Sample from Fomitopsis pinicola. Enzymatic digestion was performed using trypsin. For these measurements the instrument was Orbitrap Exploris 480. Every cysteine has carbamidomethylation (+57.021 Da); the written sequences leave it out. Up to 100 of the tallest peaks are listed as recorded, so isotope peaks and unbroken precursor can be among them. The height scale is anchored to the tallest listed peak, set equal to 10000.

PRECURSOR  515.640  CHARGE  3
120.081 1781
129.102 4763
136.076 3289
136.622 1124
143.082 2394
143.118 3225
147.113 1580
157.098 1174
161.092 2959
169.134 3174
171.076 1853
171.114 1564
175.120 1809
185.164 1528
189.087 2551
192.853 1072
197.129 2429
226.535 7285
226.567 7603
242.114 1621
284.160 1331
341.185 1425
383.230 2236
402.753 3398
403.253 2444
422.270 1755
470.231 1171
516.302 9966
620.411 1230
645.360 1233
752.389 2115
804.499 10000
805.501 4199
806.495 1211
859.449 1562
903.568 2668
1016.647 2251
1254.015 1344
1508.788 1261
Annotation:
* 147.113 = y1
* 620.411 = y5
* 804.499 = y7
* 402.753 = y7++
* 903.568 = y8
* 1016.647 = y9
* 189.087 = b2
* 129.102 = y1-H2O
* 171.076 = b2-H2O
* 161.092 = a2
* 242.114 = int SGP
* 284.160 = int VPS
* 341.185 = int SGPV
* 383.230 = int VPSV
* 120.081 = F immonium
* 403.253 = y7++ M+1
* 805.501 = y7 M+1
Rank 1: STSGPVLVPSVVFKK (high)
Elemental formula: C72H121N17O20 | Calculated mass: 1543.8974 Da | Intensity explained: 45% | Cleavages seen: 6 of 14 | Precursor neutral mass: 1543.898 Da